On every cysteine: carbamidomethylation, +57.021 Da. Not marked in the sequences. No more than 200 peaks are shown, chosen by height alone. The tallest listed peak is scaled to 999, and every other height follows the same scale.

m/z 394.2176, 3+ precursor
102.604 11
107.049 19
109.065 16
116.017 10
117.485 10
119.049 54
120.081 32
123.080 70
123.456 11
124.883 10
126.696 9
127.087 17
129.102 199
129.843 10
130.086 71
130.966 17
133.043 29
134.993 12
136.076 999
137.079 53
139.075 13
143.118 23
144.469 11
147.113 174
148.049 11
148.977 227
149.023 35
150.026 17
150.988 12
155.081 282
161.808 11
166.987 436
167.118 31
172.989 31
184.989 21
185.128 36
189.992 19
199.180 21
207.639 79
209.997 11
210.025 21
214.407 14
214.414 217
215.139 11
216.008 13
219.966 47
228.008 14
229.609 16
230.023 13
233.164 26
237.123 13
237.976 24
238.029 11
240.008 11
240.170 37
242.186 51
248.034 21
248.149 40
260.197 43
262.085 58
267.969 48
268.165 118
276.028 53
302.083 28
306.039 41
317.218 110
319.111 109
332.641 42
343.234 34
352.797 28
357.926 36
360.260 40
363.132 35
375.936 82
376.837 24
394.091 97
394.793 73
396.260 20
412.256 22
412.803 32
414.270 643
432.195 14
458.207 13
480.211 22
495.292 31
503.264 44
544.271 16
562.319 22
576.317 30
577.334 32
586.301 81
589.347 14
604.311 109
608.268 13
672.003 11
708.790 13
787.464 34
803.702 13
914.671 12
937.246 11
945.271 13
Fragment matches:
  147.113 y1
  260.197 y2
  317.218 y3
  414.270 y4
  207.639 y4(2+)
  577.334 y5
  242.186 b2
  343.234 b3
  503.264 b4
  604.311 b5
  129.102 y1-H2O
  130.086 y1-NH3
  396.260 y4-H2O
  586.301 b5-H2O
  576.317 a5
  127.087 internal PG-CO
  155.081 internal PG
  215.139 internal LT
  262.085 internal TC
  268.165 internal PGI
  363.132 internal TCT
  133.043 imm C(cam)
  136.076 imm Y
  137.079 imm Y M+1
Potential peptides:
#1 KLTCTYPGIK (0.99)
Elemental formula: C53H89N13O15S; Monoisotopic mass: 1179.6322 Da; Matched intensity: 54%; Protein: Phosphoribulokinase (prk, P37101); Taxon: Synechocystis sp.; Residues the ladder does not order: K1-L2

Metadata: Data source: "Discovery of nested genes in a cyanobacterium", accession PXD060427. Organism of origin: Synechocystis sp. PCC 6803. The study combined ribosome profiling and deep proteomics to identify nested genes in the cyanobacterium Synechocystis sp. PCC 6803. FLAG-tagged proteins, including nested-gene products and their host-gene products, with sfGFP-FLAG as control, were expressed from a rhamnose-inducible plasmid and subjected to anti-FLAG co-immunoprecipitation in triplicate. Conditions of this sample: strain: PCC 6803; material: cells; genotype: wild type with plasmid pVZ322S expressing Slr1079-3xFLAG; treatment: bait: Slr1079-3xFLAG; time: 24 h after rhamnose induction; medium: CD medium (high-density cultivation); extract: anti-FLAG co-immunoprecipitation eluate. Enzymatic digestion was performed using trypsin. Spectrometer: Q Exactive HF. Processing: isotope clusters collapsed and converted to charge 1; other peaks left as measured.